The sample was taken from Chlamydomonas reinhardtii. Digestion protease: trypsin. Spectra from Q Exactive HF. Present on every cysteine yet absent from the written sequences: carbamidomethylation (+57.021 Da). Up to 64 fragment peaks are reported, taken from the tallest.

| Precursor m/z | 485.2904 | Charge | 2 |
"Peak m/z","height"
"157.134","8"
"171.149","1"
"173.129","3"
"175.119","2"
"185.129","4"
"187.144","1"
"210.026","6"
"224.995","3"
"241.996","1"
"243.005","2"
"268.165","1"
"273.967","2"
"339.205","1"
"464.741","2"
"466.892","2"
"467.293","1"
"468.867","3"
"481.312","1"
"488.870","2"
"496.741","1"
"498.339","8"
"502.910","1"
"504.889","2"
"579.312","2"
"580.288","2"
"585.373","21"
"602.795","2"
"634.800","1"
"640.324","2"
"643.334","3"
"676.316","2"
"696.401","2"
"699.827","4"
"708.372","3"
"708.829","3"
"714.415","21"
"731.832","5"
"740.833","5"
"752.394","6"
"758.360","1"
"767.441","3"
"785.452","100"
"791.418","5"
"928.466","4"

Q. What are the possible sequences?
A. AIAESPLLR
Estimated confidence: firm, 99%

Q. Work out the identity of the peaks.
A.
157.134 → a2
175.119 → y1
185.129 → b2
481.312 → y4-NH3
498.339 → y4
585.373 → y5
696.401 → y6-H2O
714.415 → y6
767.441 → y7-H2O
785.452 → y7

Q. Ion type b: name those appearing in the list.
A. b2.

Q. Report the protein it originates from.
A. Dynamin N-terminal domain-containing protein (CHLRE_12g557250v5, A8JGY8), residues 49 to 57.

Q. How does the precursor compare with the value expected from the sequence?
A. Calculation gives m/z 485.2900, hence an error of +0.8 ppm.